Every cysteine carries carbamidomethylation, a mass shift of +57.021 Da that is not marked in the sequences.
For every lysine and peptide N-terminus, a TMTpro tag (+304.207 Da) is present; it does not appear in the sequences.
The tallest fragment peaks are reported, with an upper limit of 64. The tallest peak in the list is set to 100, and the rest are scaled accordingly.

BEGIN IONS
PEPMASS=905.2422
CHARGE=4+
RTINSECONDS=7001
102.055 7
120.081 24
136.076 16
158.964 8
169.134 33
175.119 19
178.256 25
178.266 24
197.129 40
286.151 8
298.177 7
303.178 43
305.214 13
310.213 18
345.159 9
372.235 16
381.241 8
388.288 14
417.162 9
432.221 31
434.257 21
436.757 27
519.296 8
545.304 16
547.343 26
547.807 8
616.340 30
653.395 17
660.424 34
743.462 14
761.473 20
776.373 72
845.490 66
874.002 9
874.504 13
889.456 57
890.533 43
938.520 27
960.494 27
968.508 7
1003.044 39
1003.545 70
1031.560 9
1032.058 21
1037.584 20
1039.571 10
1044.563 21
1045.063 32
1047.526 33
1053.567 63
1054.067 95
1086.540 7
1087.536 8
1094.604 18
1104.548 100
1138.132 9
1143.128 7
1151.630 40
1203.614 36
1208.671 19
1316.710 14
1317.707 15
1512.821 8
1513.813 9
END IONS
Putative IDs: {"ELLTEFGYKGEETPVIVGSALCALEQR": "98%"}
Molecular formula: C149[13C]14H263N35[15N]4O50S; Intensity explained: 84%; From protein: Elongation factor Tu, mitochondrial (Tufm, Q8BFR5); Organism: Mus musculus
What each peak is:
Imm-E: 102.055
Imm-F: 120.081
Imm-Y: 136.076
internal PV-CO: 169.134
y1: 175.119
internal PV: 197.129
y2-NH3: 286.151
internal TPV: 298.177
y2: 303.178
intact tag: 305.214
internal PVI: 310.213
internal ALC: 345.159
internal GEET: 417.162
y3: 432.221
b1: 434.257
y4: 545.304
b2: 547.343
y5: 616.340
internal GYK: 653.395
b3: 660.424
b4-H2O: 743.462
b4: 761.473
y6: 776.373
b9++: 845.490
b10++: 874.002
b10++ 13C: 874.504
y7: 889.456
b11++: 938.520
y8: 960.494
b12++: 1003.044
b12++ 13C: 1003.545
b6: 1037.584
b13-H2O++: 1044.563
b13-NH3++: 1045.063
y9: 1047.526
b13++: 1053.567
b13++ 13C: 1054.067
y10-H2O: 1086.540
y10-H2O 13C: 1087.536
b7: 1094.604
y10: 1104.548
b15++: 1151.630
y11: 1203.614
y12: 1316.710
y12 13C: 1317.707
y14: 1512.821
y14 13C: 1513.813

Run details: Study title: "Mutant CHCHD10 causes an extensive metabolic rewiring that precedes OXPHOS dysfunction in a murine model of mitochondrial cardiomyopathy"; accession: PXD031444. The sample was sourced from Mus musculus. Experimental condition: material: heart. Proteins were digested with trypsin. The instrument in this experiment was Orbitrap Fusion Lumos; ions were fragmented by HCD.